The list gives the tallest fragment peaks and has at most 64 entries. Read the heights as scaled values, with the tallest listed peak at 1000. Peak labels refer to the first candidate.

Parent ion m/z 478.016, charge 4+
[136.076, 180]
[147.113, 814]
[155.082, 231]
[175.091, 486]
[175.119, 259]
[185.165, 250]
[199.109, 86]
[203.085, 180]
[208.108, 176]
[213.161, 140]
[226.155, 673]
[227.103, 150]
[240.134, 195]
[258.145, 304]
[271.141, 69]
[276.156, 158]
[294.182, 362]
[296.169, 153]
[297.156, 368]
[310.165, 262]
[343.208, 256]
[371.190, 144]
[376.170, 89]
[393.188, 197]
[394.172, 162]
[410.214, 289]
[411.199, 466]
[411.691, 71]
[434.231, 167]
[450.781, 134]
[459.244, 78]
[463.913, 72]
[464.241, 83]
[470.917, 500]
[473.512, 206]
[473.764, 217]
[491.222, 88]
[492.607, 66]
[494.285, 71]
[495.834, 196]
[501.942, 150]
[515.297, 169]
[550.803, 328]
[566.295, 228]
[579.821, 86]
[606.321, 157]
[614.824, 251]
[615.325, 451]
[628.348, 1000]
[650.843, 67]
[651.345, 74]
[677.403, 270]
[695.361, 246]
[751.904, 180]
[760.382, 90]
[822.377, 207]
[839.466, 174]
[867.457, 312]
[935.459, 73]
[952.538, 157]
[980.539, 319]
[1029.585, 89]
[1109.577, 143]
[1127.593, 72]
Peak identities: 147.11 y1 +K, 276.16 y2 +E, 450.78 y7²⁺, 1029.59 y8 +E, 515.30 y8²⁺, 579.82 y9²⁺ +E, 628.35 y10²⁺ +P, 494.29 y12³⁺ +PK, 258.15 y2-H2O, 297.16 b3-H2O, 411.20 b4-H2O, 695.36 b12-H2O²⁺, 751.90 b13-H2O²⁺, 473.51 prec-H2O⁴⁺, 473.76 prec-NH3⁴⁺
Peptide: EGKNPKPEELREIIEK
Match confidence: 0.90
Also possible: none in contention
Modified residues: none | Molecular formula: C83H141N23O28 | Monoisotopic mass: 1908.0316 Da | Matched intensity: 31% | Cleavages seen: 7 of 15 | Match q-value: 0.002 | Protein: Protein PALS1 (Pals1, Q9JLB2) | Residues the ladder does not order: E1-N4, P5-K6, L10-I14

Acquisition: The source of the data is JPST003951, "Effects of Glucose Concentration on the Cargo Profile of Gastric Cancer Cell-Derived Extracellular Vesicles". Source organism: Mus musculus. EVs isolated from conditioned media of GAN-KP cells; proteins analysed by LC-MS/MS on a Q Exactive and searched against SwissProt Mus musculus. Conditions of this sample: strain: GAN-KP gastric cancer cells; material: extracellular vesicles from conditioned medium. Protease for the digest: trypsin. Which instrument? Q Exactive.